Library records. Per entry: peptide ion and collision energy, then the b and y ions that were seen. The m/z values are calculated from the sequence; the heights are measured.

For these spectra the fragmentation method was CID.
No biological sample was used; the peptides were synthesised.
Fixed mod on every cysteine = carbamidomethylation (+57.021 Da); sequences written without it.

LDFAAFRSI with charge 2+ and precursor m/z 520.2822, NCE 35
219.13/17 <y2>
229.12/17 <b2>
375.24/25 <y3>
376.19/25 <b3>
406.23/43 <y7(2+)>
411.22/3 <b7(2+)>
447.22/29 <b4>
454.73/8 <b8(2+)>
463.74/1 <y8(2+)>
593.34/100 <y5>
664.38/45 <y6>
665.33/27 <b6>
811.45/53 <y7>
821.43/29 <b7>
908.46/12 <b8>
926.47/6 <y8>

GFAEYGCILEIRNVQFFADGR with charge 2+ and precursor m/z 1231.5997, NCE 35
418.20/2 <y4>
565.27/5 <y5>
568.24/2 <b5>
605.31/2 <y10(2+)>
625.26/2 <b6>
661.85/5 <y11(2+)>
712.34/10 <y6>
726.37/4 <y12(2+)>
762.37/2 <b13(2+)>
782.92/3 <y13(2+)>
785.29/4 <b7>
811.90/2 <b14(2+)>
839.46/4 <y14(2+)>
840.40/10 <y7>
898.38/6 <b8>
919.47/5 <y15(2+)>
939.47/10 <y8>
947.98/4 <y16(2+)>
949.47/3 <b16(2+)>
1011.46/4 <b9>
1023.00/2 <b17(2+)>
1029.51/100 <y17(2+)>
1053.51/21 <y9>
1058.52/2 <b18(2+)>
1094.04/7 <y18(2+)>
1129.55/8 <y19(2+)>
1140.50/11 <b10>
1144.54/2 <b20(2+)>
1203.09/12 <y20(2+)>
1209.61/34 <y10>
1253.59/2 <b11>
1322.70/27 <y11>
1409.69/9 <b12>
1451.74/3 <y12>
1523.73/6 <b13>
1622.80/7 <b14>
1750.86/14 <b15>
1897.93/8 <b16>

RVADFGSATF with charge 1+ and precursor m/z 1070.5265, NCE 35
327.21/4 <b3>
425.20/26 <y4>
442.24/100 <b4>
589.31/4 <b5>
629.29/2 <y6>
646.33/2 <b6>
733.36/4 <b7>
804.40/5 <b8>
905.45/13 <b9>

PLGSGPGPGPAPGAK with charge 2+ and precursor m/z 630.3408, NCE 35
211.14/11 <b2>
218.15/3 <y2>
268.17/10 <b3>
275.17/6 <y3>
299.17/2 <y7(2+)>
347.70/2 <y8(2+)>
355.20/11 <b4>
372.22/87 <y4>
376.21/2 <y9(2+)>
412.22/12 <b5>
424.73/13 <y10(2+)>
443.26/3 <y5>
453.25/15 <y11(2+)>
496.76/4 <y12(2+)>
509.27/4 <b6>
525.27/31 <y13(2+)>
540.31/14 <y6>
566.29/6 <b7>
581.81/31 <y14(2+)>
597.34/11 <y7>
663.35/2 <b8>
694.39/47 <y8>
720.37/4 <b9>
751.41/15 <y9>
817.42/2 <b10>
848.46/100 <y10>
888.46/48 <b11>
905.48/47 <y11>
985.51/2 <b12>
992.52/22 <y12>
1042.53/3 <b13>
1049.54/78 <y13>
1113.57/9 <b14>
1162.62/6 <y14>

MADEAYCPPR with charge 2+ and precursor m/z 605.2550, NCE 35
175.12/3 <y1>
203.08/5 <b2>
272.17/3 <y2>
318.11/12 <b3>
346.66/1 <y5(2+)>
369.22/100 <y3>
447.15/18 <b4>
504.22/10 <y8(2+)>
518.19/30 <b5>
529.26/68 <y4>
539.73/5 <y9(2+)>
681.25/31 <b6>
692.32/93 <y5>
763.36/45 <y6>
841.29/65 <b7>
892.40/13 <y7>
938.34/2 <b8>
1007.43/30 <y8>
1035.39/2 <b9>
1078.46/5 <y9>

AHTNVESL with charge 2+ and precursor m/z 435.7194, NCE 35
132.10/9 <y1>
209.10/1 <b2>
219.13/61 <y2>
262.13/1 <b5(2+)>
310.15/2 <b3>
326.66/5 <b6(2+)>
348.18/15 <y3>
370.17/26 <b7(2+)>
400.20/11 <y7(2+)>
424.19/16 <b4>
447.24/2 <y4>
523.26/31 <b5>
561.29/34 <y5>
652.30/100 <b6>
662.34/3 <y6>
739.34/47 <b7>

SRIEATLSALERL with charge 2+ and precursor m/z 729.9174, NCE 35
244.14/10 <b2>
288.20/13 <y2>
357.22/3 <b3>
417.25/3 <y3>
451.77/6 <y8(2+)>
486.27/29 <b4>
487.29/10 <y9(2+)>
530.33/10 <y4>
551.81/3 <y10(2+)>
557.30/6 <b5>
586.32/6 <b11(2+)>
601.37/10 <y5>
608.35/13 <y11(2+)>
658.35/13 <b6>
664.37/100 <b12(2+)>
686.40/26 <y12(2+)>
688.40/23 <y6>
771.44/10 <b7>
801.48/10 <y7>
858.47/10 <b8>
902.53/19 <y8>
929.51/26 <b9>
973.57/45 <y9>
1042.59/16 <b10>
1102.61/19 <y10>
1171.63/29 <b11>
1215.69/23 <y11>

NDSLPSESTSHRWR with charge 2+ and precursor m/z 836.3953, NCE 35
361.20/2 <y2>
465.24/4 <y7(2+)>
621.80/9 <y10(2+)>
654.36/1 <y4>
678.34/2 <y11(2+)>
721.86/100 <y12(2+)>
929.47/4 <y7>
1242.60/2 <y10>
1311.59/1 <b12>
1497.67/1 <b13>

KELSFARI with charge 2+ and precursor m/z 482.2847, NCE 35
258.14/6 <b2>
288.20/2 <y2>
353.72/7 <y6(2+)>
359.24/8 <y3>
371.23/8 <b3>
416.74/9 <b7(2+)>
458.26/3 <b4>
506.31/15 <y4>
593.34/51 <y5>
605.33/2 <b5>
676.37/2 <b6>
706.42/98 <y6>
835.47/100 <y7>

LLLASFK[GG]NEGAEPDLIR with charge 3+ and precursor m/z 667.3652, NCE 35
201.15/2 <y3(2+)>
227.18/16 <b2>
288.20/2 <y2>
307.19/6 <y5(2+)>
340.26/9 <b3>
371.71/2 <y6(2+)>
401.29/3 <y3>
407.23/1 <y7(2+)>
411.30/6 <b4>
435.74/1 <y8(2+)>
498.33/6 <b5>
500.26/3 <y9(2+)>
501.29/4 <b8(2+)>
516.31/4 <y4>
557.28/11 <y10(2+)>
565.81/7 <b9(2+)>
594.32/4 <b10(2+)>
613.37/55 <y5>
629.84/11 <b11(2+)>
645.40/10 <b6>
678.35/12 <y11(2+)>
694.36/16 <b12(2+)>
742.41/14 <y6>
742.89/9 <b13(2+)>
751.88/18 <y12(2+)>
795.40/26 <y13(2+)>
800.40/3 <b14(2+)>
813.45/27 <y7>
830.92/37 <y14(2+)>
856.95/2 <b15(2+)>
870.47/15 <y8>
887.53/100 <b7>
913.49/2 <b16(2+)>
944.00/3 <y16(2+)>
999.51/2 <y9>
1001.58/3 <b8>
1113.55/1 <y10>
1130.62/2 <b9>
1187.64/2 <b10>
1387.72/1 <b12>

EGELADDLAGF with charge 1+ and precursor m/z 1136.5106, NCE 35
429.20/2 <b4>
500.24/5 <b5>
615.26/17 <b6>
637.28/5 <y6>
708.32/6 <y7>
730.29/16 <b7>
821.40/9 <y8>
843.37/42 <b8>
914.41/100 <b9>
950.45/3 <y9>
971.43/38 <b10>

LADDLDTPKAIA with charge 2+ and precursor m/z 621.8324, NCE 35
185.13/4 <b2>
203.14/3 <y2>
300.16/6 <b3>
402.27/3 <y4>
415.18/10 <b4>
472.26/3 <y9(2+)>
485.25/4 <b9(2+)>
499.32/33 <y5>
520.77/44 <b10(2+)>
528.27/27 <b5>
529.77/6 <y10(2+)>
577.31/100 <b11(2+)>
600.37/28 <y6>
643.29/21 <b6>
715.40/41 <y7>
744.34/28 <b7>
828.48/13 <y8>
841.39/1 <b8>
943.51/6 <y9>
969.49/10 <b9>
1040.53/53 <b10>
1058.54/17 <y10>
1129.57/3 <y11>
1153.61/9 <b11>